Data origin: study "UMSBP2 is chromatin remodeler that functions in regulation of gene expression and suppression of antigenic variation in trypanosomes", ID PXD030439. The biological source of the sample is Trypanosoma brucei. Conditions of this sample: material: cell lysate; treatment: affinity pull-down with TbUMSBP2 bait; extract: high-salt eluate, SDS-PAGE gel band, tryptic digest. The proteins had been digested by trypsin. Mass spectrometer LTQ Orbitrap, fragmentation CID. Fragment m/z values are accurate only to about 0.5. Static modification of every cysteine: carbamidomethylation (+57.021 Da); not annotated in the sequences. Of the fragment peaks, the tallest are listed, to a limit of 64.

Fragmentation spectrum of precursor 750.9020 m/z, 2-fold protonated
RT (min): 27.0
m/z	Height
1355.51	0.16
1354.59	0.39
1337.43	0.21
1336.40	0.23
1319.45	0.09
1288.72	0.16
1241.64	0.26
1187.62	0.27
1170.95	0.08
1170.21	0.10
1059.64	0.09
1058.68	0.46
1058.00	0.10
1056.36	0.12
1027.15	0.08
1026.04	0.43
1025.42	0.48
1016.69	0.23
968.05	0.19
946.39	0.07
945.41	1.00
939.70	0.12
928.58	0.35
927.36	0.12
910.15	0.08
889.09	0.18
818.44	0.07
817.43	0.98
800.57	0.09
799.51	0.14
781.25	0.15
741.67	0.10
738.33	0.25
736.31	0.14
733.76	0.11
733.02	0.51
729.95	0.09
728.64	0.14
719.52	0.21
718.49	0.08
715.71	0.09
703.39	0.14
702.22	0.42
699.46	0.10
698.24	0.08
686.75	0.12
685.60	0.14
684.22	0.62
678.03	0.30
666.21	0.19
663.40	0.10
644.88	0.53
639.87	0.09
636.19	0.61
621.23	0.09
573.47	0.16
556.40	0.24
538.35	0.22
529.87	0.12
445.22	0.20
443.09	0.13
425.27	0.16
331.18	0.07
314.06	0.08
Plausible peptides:
1) VLTELQDEQNAIK [99%]
Modifications: none; Chemical formula: C64H109N17O24; Monoisotopic mass: 1499.7831 Da; Precursor mass error: +4.2 ppm; Matched intensity: 54%; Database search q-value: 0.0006; Residues the ladder does not order: V1-L2
What each peak is:
945.41  y8
817.43  y7
684.22  b6
644.88  y11²⁺
1058.68  y9
702.22  y6
1354.59  b12
928.58  b8
1187.62  y10
1241.64  b11
556.40  b5
538.35  b5-H2O
445.22  y4
425.27  b4-H2O
1355.51  b12 13C
573.47  y5
1288.72  y11
703.39  y6 13C
799.51  b7
443.09  b4
1056.36  b9
529.87  y9²⁺
1059.64  y9 13C
800.57  b7 13C
331.18  y3
946.39  y8 13C
818.44  y7 13C